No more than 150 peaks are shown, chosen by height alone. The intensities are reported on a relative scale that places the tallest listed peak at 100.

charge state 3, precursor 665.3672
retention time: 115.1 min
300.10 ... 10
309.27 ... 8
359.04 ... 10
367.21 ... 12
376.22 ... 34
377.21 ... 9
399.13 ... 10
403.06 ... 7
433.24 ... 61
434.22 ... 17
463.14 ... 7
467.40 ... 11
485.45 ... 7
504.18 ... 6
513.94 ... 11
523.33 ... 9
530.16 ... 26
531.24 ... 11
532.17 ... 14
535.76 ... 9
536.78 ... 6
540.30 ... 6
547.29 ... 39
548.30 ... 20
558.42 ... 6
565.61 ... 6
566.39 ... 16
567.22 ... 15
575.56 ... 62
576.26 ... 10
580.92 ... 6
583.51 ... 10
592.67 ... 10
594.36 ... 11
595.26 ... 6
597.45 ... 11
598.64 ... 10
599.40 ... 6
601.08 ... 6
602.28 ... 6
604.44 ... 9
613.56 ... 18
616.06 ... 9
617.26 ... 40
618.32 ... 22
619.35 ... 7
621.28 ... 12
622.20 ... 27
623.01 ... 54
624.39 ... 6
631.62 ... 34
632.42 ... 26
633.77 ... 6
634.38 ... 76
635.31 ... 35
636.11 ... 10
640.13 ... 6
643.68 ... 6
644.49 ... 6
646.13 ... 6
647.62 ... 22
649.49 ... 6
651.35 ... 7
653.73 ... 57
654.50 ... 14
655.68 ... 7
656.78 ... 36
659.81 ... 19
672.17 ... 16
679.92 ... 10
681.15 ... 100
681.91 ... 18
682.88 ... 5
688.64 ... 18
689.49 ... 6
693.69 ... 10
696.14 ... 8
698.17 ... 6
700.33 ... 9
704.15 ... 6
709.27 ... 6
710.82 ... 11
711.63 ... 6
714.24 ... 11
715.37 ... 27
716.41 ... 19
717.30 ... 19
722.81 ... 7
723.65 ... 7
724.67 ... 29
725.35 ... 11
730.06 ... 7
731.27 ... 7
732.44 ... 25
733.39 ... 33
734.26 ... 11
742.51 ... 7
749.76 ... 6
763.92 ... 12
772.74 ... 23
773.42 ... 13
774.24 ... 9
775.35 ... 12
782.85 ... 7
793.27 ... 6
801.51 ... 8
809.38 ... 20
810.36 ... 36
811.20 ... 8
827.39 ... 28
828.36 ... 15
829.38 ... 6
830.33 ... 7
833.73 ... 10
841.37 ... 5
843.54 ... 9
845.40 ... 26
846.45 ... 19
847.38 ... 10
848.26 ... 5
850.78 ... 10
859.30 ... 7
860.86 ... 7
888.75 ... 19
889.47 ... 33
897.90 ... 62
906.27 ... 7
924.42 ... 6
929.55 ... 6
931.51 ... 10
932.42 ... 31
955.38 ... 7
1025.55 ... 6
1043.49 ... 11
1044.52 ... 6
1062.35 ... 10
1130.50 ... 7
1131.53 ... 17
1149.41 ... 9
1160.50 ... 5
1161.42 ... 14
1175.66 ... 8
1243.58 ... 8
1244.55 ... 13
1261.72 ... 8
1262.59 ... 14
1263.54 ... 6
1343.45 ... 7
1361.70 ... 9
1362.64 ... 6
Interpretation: TVTETSLLSESLVSNGK[+229.1629]
P(correct): 99%
Chemical formula: C82[13C]4H149N20[15N]O32
Precursor error: +0.8 ppm
Matched intensity: 39%
Taxon: Homo sapiens
Measured neutral mass: 1993.080 Da
Fragment ions:
mz,ion
376.22,y_1
433.24,y_2
547.29,y_3
634.38,y_4
733.39,y_5
846.45,y_6
575.56,y_9++
1262.59,y_10
688.64,y_11++
897.90,y_15++
532.17,b_5
845.40,b_8
932.42,b_9
681.15,b_13++
810.36,b_16++
617.26,y_4-NH3
827.39,b_8-H2O
1043.49,b_10-H2O
1130.50,b_11-H2O
1243.58,b_12-H2O
631.62,b_12++ or y_10++
715.37,y_5-H2O or b_14-H2O++
377.21,y_1 13C
434.22,y_2 13C
635.31,y_4 13C
734.26,y_5 13C
828.36,b_8-H2O 13C
847.38,y_6 13C
1263.54,y_10 13C

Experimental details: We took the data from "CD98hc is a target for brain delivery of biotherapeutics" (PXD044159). The analysed material came from Homo sapiens. Brain capillaries lysed in DDM buffer, sonicated, reduced/alkylated, TCA-precipitated, LysC/trypsin digested, TMT 10-plex labelled, pooled, high-pH reversed-phase fractionated into 8 fractions; LC-MS2/MS3 on Orbitrap Fusion. Protease for the digest: trypsin. MS2 spectra: CID, acquired on Orbitrap Fusion. Fragments were measured at unit resolution, so match them within 0.5 m/z.